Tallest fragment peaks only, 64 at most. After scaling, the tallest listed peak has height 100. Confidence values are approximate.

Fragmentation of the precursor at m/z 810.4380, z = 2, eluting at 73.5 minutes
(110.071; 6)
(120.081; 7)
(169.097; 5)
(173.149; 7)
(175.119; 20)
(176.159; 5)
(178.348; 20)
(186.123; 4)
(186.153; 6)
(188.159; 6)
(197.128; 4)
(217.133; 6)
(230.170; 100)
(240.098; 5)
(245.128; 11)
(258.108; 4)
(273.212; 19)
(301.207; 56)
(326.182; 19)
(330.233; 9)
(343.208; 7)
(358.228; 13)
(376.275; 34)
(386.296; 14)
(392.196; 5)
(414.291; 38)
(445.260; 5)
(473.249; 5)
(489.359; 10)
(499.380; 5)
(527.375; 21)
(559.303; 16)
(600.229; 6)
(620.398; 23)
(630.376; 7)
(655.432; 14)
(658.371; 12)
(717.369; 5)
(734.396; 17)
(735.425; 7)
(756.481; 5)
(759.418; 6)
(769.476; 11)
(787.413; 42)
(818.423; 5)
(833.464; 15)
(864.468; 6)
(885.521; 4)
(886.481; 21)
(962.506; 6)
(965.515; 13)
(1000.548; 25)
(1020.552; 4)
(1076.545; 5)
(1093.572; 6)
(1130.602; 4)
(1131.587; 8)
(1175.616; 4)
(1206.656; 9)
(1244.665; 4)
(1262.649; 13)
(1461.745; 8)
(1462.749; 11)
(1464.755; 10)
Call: (+229.16)-QSNVEVPFFPAR
Confidence in the match: 0.99
PTMs: a TMT 6/10/11-plex tag on the N-terminus | Elemental formula: C72[13C]4H115N18[15N]O20 | Share of listed intensity explained: 45% | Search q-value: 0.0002 | Order not fixed by the main ion series: P7-F8, P10-A11
Assigned peaks:
- 120.08: immonium F
- 175.12: y1
- 230.17: intact tag
- 326.18: y3-NH3
- 330.23: a1
- 343.21: y3
- 358.23: b1
- 392.20: int. PFF
- 445.26: b2
- 473.25: y4-NH3
- 559.30: b3
- 630.38: a4
- 658.37: b4
- 717.37: y6-NH3
- 734.40: y6
- 759.42: a5
- 787.41: b5
- 833.46: y7
- 886.48: b6
- 962.51: y8
- 965.52: b7-H2O
- 1130.60: b8
- 1175.62: y10
- 1262.65: y11

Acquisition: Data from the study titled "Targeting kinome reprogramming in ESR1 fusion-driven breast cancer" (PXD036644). Species in the dataset: Homo sapiens and Mus musculus. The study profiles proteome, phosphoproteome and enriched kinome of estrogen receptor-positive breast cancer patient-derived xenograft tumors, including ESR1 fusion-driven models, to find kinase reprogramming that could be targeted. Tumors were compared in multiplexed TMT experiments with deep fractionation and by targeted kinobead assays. Sample details: material: patient-derived xenograft tumor; clinical group: ER-positive breast cancer; fraction: 05. Proteins were cut into peptides with trypsin. Instrument = LTQ Orbitrap; fragmentation = HCD.